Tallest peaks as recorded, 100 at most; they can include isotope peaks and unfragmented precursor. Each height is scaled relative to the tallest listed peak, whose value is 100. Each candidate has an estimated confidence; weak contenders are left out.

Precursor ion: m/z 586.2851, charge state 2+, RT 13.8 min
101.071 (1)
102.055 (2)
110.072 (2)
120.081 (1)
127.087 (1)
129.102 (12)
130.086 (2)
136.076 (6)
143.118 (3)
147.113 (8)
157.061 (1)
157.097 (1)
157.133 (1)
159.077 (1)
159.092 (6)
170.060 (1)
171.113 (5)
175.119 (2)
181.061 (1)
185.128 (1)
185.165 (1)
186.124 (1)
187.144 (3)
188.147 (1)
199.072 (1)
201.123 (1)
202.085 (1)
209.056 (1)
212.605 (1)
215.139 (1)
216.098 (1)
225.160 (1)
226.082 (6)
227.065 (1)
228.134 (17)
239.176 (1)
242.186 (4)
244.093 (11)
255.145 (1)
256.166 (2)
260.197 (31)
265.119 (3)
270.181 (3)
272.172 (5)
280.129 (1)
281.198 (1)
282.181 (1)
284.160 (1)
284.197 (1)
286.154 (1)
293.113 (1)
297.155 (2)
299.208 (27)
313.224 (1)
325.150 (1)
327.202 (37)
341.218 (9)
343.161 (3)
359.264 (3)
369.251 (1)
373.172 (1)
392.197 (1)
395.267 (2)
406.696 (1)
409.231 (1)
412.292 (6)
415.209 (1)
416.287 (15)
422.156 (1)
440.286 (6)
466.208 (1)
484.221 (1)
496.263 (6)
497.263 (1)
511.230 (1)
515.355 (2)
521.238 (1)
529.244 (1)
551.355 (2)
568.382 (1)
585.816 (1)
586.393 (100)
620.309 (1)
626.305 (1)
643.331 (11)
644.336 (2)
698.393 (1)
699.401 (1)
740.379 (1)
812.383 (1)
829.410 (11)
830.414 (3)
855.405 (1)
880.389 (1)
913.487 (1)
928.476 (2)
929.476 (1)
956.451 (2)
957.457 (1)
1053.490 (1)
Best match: ENVWFSHPR (99%)
PTMs: none; Calculated mass: 1170.5570 Da; Bonds covered: 7 of 8; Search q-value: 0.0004; Precursor neutral mass: 1170.556 Da; Specificity: one end was not made by the enzyme; Order taken from the database: E1-N2
Fragment ions:
y1 175.119
y2 272.172
y3 409.231
y4 496.263
y5 643.331
y6 829.410
y6²⁺ 415.209
y7 928.476
b2 244.093
b3 343.161
b4 529.244
y2-NH3 255.145
y5-NH3 626.305
y6-NH3 812.383
y6-NH3²⁺ 406.696
b2-H2O 226.082
b2-NH3 227.065
b3-H2O 325.150
b4-H2O 511.230
a1 102.055
a2 216.098
H immonium 110.072
F immonium 120.081
W immonium 159.092
y4 M+1 497.263
y5 M+1 644.336
y6 M+1 830.414
y7 M+1 929.476

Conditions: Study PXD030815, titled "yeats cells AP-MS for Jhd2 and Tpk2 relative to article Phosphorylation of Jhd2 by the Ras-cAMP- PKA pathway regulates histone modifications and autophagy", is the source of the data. Material from Saccharomyces cerevisiae was analysed. The enzyme used for digestion was trypsin. Fragmentation: HCD; instrument: Q Exactive HF.